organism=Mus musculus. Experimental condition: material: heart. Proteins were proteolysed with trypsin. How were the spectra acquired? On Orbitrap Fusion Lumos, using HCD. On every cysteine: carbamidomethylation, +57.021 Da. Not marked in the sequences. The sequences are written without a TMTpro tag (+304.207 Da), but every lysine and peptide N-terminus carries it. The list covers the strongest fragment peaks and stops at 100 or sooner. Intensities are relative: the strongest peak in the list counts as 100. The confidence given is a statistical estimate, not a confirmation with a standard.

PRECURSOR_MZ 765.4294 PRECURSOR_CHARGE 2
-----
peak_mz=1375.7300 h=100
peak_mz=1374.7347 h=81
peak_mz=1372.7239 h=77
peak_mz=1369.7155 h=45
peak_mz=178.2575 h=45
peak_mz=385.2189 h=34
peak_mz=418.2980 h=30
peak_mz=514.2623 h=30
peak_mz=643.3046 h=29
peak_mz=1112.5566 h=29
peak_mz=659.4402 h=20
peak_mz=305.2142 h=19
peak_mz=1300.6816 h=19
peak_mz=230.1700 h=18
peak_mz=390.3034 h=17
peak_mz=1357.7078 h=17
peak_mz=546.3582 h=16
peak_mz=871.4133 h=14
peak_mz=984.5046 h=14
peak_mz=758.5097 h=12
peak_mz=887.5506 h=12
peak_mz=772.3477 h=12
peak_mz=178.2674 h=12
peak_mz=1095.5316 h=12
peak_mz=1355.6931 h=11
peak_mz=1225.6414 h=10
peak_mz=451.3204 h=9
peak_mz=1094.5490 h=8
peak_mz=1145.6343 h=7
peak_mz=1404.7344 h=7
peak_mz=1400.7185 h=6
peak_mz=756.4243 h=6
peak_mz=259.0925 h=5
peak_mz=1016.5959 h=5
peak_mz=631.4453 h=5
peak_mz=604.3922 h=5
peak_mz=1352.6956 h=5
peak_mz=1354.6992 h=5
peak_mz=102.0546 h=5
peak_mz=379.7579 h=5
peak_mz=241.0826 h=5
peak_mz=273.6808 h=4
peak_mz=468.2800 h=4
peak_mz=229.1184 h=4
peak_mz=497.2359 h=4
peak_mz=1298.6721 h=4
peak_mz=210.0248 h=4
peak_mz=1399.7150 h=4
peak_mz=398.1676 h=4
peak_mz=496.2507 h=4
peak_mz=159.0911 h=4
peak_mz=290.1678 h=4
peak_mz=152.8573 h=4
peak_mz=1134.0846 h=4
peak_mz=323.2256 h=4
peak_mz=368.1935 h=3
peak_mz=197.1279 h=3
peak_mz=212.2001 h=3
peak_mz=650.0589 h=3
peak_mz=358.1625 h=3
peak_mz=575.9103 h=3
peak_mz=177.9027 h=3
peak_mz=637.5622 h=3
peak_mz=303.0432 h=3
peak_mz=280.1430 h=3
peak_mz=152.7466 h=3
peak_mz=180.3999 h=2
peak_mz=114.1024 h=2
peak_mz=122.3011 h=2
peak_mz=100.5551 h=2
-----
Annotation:
ion	m/z
y3	385.22
y4	514.26
y5	643.30
y6	772.35
y7	871.41
y8	984.50
y9	1112.56
b1	418.30
b2	546.36
b3	659.44
b4	758.51
b5	887.55
b6	1016.60
b7	1145.63
y3-NH3	368.19
y4-H2O	496.25
y4-NH3	497.24
y9-H2O	1094.55
y9-NH3	1095.53
a1	390.30
a3	631.45
p-H2O++	756.42
VEE internal	358.16
imm E	102.05
whole tag	305.21
Sequences that fit:
* IQLVEEELD[Dehydrated]R, 0.80